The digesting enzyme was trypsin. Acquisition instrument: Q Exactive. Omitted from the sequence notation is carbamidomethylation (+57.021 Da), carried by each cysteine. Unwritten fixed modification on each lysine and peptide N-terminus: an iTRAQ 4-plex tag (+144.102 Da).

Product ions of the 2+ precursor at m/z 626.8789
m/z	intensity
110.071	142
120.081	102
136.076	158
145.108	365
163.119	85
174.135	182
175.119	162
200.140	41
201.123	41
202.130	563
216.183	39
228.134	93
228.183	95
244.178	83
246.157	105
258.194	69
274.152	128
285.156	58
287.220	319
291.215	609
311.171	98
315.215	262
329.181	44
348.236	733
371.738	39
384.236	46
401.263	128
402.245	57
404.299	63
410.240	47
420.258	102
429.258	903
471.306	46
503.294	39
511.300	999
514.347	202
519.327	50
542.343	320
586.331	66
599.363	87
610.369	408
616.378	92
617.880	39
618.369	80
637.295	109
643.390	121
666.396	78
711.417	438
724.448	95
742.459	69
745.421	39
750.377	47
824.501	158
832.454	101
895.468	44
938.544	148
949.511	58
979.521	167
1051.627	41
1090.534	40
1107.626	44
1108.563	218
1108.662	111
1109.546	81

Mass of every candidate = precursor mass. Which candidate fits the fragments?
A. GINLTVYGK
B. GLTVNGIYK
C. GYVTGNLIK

Option A. The counts of b and y ions that match are 14 for A, 5 for B and 4 for C.

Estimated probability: 99%
Annotation: 136.076 [imm Y]; 145.108 [intact tag]; 174.135 [a1]; 200.140 [internal-IN-CO]; 201.123 [internal-TV]; 202.130 [b1]; 228.134 [internal-IN]; 287.220 [a2]; 291.215 [y1]; 311.171 [internal-NLT-H2O]; 315.215 [b2]; 329.181 [internal-NLT]; 348.236 [y2]; 401.263 [a3]; 429.258 [b3]; 511.300 [y3]; 514.347 [a4]; 542.343 [b4]; 610.369 [y4]; 617.880 [precursor-H2O^2]; 618.369 [precursor-NH3^2]; 643.390 [b5]; 711.417 [y5]; 724.448 [b6-H2O]; 742.459 [b6]; 824.501 [y6]; 938.544 [y7]; 1051.627 [y8]